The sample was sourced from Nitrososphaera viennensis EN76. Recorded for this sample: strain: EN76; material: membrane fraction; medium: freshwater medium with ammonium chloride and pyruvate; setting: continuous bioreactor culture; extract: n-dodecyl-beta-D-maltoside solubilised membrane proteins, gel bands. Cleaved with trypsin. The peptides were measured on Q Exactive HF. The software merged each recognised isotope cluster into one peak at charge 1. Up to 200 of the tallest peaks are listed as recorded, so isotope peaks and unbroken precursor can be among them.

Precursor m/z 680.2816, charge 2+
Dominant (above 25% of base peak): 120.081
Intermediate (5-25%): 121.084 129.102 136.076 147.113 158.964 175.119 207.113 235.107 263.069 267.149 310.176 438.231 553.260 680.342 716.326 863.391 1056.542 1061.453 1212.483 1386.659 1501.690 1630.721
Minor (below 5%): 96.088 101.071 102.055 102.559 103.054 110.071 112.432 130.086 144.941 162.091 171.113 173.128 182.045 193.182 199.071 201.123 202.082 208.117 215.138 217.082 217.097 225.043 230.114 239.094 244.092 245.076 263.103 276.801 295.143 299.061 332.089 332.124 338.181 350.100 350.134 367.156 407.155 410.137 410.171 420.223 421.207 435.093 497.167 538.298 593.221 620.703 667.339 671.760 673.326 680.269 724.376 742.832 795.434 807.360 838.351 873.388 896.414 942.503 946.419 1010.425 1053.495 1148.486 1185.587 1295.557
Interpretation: FSDM[Oxidation]FYDQYK - confident, 99%
Modifications: oxidation on M4; Molecular formula: C63H82N12O20S; Monoisotopic mass: 1358.5489 Da; Precursor error: -0.2 ppm; Share of listed intensity explained: 60%; Cleavages seen: 9 of 9; Source protein: Uncharacterized protein (NVIE_005910, A0A060HGU1); Species: Nitrososphaera viennensis; Observed mass: 1358.549 Da; Order not fixed by the main ion series: none
Peak annotations: Imm-Q (101.071) | Imm-F (120.081) | Imm-F M+1 (121.084) | y_1-18 (129.102) | y_1-17 (130.086) | Imm-Y (136.076) | y_1 (147.113) | a_2 (207.113) | a_2 M+1 (208.117) | b_2-18 (217.097) | b_2 (235.107) | internal-DQ (244.092) | internal-DM[Oxidation] (263.069) | y_2 (310.176) | internal-SDM[Oxidation]-18 (332.089) | b_3-18 (332.124) | internal-SDM[Oxidation] (350.100) | b_3 (350.134) | internal-YDQ (407.155) | internal-DM[Oxidation]F (410.137) | y_3-18 (420.223) | y_3-17 (421.207) | y_3 (438.231) | b_4 (497.167) | y_4 (553.260) | prec-17^2 (671.760) | y_5 (716.326) | y_6 (863.391) | y_7 (1010.425) | y_8-64 (1061.453) | y_9-64 (1148.486) | y_9 (1212.483)